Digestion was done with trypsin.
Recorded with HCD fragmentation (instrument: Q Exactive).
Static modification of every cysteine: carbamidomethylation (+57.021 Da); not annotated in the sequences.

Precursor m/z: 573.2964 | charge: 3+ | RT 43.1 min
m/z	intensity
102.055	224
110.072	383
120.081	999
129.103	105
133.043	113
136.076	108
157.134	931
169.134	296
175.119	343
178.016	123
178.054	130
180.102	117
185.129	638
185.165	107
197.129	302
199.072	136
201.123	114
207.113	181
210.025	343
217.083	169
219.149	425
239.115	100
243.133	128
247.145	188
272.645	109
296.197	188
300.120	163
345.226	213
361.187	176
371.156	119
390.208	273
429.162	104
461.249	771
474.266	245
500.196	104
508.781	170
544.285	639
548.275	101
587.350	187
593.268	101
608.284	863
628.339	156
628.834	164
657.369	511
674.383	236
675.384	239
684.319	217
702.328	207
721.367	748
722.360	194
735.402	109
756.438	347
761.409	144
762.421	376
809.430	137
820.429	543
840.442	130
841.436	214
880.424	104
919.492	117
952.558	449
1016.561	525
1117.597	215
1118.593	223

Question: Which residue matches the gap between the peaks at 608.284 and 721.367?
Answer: That is a gap of 113.083, so it matches leucine or isoleucine (L/I) (residue mass 113.084).

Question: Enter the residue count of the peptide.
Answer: Length: 16 residues.

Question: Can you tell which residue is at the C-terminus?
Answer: It is arginine (R).

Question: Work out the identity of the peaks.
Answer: 157.134 (a2); 608.284 (y5); 461.249 (y4); 721.367 (y6); 544.285 (y5-CH4SO); 185.129 (b2); 820.429 (y7); 1016.561 (y9); 657.369 (y6-CH4SO); 952.558 (y9-CH4SO); 756.438 (y7-CH4SO); 175.119 (y1); 390.208 (y3); 102.055 (E immonium); 684.319 (b7-H2O); 702.328 (b7); 296.197 (internal PVV); 361.187 (y6++); 508.781 (y9++); 919.492 (y8)

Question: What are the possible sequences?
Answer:
* ALESETAPVVIM[+15.9949]ATNR [99%]
Another precursor seems to contribute: VFITHGGQLSSLEAVR/3 at m/z 571.98, with 247.145 (b2); 345.226 (y3); 474.266 (y4); 587.350 (y5); 674.383 (y6); 840.442 (b8)